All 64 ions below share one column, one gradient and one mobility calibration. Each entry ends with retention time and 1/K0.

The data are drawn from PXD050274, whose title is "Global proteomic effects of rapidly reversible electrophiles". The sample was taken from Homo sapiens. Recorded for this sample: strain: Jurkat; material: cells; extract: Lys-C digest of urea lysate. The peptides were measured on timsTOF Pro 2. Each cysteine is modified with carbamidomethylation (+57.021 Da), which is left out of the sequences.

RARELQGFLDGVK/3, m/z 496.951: 27.4 min, 1/K0 0.814
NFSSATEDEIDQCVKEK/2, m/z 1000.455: 27.6 min, 1/K0 1.241
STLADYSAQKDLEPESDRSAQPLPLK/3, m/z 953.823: 30.0 min, 1/K0 1.107
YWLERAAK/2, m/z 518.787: 23.5 min, 1/K0 0.877
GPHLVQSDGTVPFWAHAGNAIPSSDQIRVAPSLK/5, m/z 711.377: 36.7 min, 1/K0 1.016
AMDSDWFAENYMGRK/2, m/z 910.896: 35.0 min, 1/K0 1.147
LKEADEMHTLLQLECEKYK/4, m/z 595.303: 32.7 min, 1/K0 0.884
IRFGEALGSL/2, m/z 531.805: 37.4 min, 1/K0 0.870
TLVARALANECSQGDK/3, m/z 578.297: 23.6 min, 1/K0 0.862
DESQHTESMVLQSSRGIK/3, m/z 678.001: 24.4 min, 1/K0 0.948
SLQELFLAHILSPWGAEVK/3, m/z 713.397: 51.4 min, 1/K0 0.963
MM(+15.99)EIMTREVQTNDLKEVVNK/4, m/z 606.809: 28.6 min, 1/K0 0.892
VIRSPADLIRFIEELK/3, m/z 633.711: 51.3 min, 1/K0 0.919
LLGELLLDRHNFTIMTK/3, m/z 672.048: 39.7 min, 1/K0 0.912
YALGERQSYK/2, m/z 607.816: 18.6 min, 1/K0 0.915
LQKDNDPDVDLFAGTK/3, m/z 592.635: 29.1 min, 1/K0 0.805
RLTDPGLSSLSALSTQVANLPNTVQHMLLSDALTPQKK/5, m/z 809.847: 53.1 min, 1/K0 1.052
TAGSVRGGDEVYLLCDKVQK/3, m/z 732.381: 27.0 min, 1/K0 0.981
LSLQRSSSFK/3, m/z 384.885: 21.2 min, 1/K0 0.710
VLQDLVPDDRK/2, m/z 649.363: 25.8 min, 1/K0 0.961
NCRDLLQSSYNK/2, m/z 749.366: 21.8 min, 1/K0 0.999
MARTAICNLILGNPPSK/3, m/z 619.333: 34.6 min, 1/K0 0.875
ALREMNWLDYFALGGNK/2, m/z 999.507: 45.7 min, 1/K0 1.163
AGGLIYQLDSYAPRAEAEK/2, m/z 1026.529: 35.4 min, 1/K0 1.192
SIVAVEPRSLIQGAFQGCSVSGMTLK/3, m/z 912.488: 41.6 min, 1/K0 1.135
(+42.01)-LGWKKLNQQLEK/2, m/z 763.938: 40.3 min, 1/K0 1.068
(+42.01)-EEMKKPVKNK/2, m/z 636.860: 22.8 min, 1/K0 0.935
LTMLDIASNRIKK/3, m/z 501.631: 29.7 min, 1/K0 0.792
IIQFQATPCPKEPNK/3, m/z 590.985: 30.1 min, 1/K0 0.878
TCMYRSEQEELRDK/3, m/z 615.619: 18.7 min, 1/K0 0.865
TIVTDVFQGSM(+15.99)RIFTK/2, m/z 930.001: 40.3 min, 1/K0 1.178
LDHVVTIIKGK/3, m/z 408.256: 22.1 min, 1/K0 0.735
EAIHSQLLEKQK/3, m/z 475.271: 18.7 min, 1/K0 0.773
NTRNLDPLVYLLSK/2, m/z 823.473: 42.4 min, 1/K0 1.074
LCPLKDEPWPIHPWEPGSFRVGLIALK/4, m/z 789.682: 44.4 min, 1/K0 1.032
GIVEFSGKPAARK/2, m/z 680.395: 19.8 min, 1/K0 0.971
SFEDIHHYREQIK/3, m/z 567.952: 21.7 min, 1/K0 0.827
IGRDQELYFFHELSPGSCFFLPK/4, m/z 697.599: 44.7 min, 1/K0 0.926
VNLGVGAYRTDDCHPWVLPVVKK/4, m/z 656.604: 33.9 min, 1/K0 0.914
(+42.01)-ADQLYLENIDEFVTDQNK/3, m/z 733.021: 50.2 min, 1/K0 0.946
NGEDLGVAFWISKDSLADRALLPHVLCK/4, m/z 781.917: 44.0 min, 1/K0 1.000
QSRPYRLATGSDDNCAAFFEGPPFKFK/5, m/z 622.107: 35.5 min, 1/K0 0.938
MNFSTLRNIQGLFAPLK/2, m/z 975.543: 45.2 min, 1/K0 1.205
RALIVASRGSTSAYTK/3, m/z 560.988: 19.4 min, 1/K0 0.890
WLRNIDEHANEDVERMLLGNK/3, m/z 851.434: 35.8 min, 1/K0 1.001
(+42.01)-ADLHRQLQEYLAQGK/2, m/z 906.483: 35.2 min, 1/K0 1.125
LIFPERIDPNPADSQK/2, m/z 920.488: 32.4 min, 1/K0 1.093
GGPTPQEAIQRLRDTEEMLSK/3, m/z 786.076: 38.9 min, 1/K0 0.986
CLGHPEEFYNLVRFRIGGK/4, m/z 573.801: 36.7 min, 1/K0 0.818
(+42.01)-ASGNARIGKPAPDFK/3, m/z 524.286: 22.3 min, 1/K0 0.865
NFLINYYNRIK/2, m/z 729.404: 34.3 min, 1/K0 1.049
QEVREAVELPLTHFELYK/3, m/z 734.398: 37.8 min, 1/K0 0.984
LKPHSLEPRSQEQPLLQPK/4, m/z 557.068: 21.8 min, 1/K0 0.897
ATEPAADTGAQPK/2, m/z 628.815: 14.8 min, 1/K0 0.890
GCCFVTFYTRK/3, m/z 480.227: 29.0 min, 1/K0 0.767
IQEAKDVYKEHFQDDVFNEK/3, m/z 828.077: 26.9 min, 1/K0 0.978
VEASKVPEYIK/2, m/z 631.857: 22.9 min, 1/K0 0.984
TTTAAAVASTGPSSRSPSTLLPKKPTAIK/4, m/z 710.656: 25.3 min, 1/K0 1.024
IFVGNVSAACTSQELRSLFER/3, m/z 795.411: 43.1 min, 1/K0 1.011
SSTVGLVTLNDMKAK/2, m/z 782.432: 29.5 min, 1/K0 1.119
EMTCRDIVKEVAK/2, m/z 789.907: 24.1 min, 1/K0 1.033
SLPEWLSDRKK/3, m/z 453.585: 26.6 min, 1/K0 0.712
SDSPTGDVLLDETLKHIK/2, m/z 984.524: 36.2 min, 1/K0 1.171
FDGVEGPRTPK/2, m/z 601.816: 19.8 min, 1/K0 0.918